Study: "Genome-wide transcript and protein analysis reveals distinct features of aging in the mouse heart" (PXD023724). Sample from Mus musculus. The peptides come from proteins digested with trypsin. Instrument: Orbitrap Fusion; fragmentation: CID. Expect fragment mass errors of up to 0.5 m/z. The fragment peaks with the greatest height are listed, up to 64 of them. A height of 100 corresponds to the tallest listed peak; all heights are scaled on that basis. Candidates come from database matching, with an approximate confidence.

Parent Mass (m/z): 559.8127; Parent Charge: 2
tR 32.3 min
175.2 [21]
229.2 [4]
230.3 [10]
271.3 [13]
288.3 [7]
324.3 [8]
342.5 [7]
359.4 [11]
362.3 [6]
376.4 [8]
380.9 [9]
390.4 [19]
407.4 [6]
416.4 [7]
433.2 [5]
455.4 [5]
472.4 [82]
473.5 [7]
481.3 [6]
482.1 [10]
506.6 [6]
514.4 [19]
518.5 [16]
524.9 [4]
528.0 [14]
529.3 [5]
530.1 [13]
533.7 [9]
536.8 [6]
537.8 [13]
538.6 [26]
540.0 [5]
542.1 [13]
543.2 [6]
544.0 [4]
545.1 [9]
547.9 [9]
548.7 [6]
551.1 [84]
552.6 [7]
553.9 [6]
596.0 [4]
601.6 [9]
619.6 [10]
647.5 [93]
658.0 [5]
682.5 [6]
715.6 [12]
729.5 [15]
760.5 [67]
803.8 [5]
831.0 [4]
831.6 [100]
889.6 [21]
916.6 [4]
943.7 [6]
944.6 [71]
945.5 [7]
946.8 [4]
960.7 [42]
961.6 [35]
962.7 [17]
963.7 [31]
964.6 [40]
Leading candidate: [TMT6plex]-C[Carbamidomethyl]QELALR
Posterior probability: 99%
Explained intensity: 57%
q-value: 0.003
Protein: Transcriptional coactivator YAP1 (Yap1, P46938)
Peak identities:
175.2 [21] <y1>
229.2 [4] <?>
230.3 [10] <?>
271.3 [13] <y2-NH3>
288.3 [7] <y2>
324.3 [8] <?>
342.5 [7] <?>
359.4 [11] <y3>
362.3 [6] <a1>
376.4 [8] <?>
380.9 [9] <?>
390.4 [19] <b1>
407.4 [6] <?>
416.4 [7] <?>
433.2 [5] <?>
455.4 [5] <y4-NH3>
472.4 [82] <y4>
473.5 [7] <y4 isotope>
481.3 [6] <?>
482.1 [10] <?>
506.6 [6] <?>
514.4 [19] <?>
518.5 [16] <b2>
524.9 [4] <?>
528.0 [14] <?>
529.3 [5] <?>
530.1 [13] <?>
533.7 [9] <?>
536.8 [6] <?>
537.8 [13] <?>
538.6 [26] <?>
540.0 [5] <?>
542.1 [13] <?>
543.2 [6] <?>
544.0 [4] <?>
545.1 [9] <?>
547.9 [9] <?>
548.7 [6] <?>
551.1 [84] <parent-H2O 2+>
552.6 [7] <?>
553.9 [6] <?>
596.0 [4] <?>
601.6 [9] <y5>
619.6 [10] <a3>
647.5 [93] <b3>
658.0 [5] <?>
682.5 [6] <?>
715.6 [12] <?>
729.5 [15] <y6>
760.5 [67] <b4>
803.8 [5] <?>
831.0 [4] <?>
831.6 [100] <b5>
889.6 [21] <?>
916.6 [4] <a6>
943.7 [6] <?>
944.6 [71] <b6>
945.5 [7] <b6 isotope>
946.8 [4] <?>
960.7 [42] <?>
961.6 [35] <?>
962.7 [17] <?>
963.7 [31] <?>
964.6 [40] <?>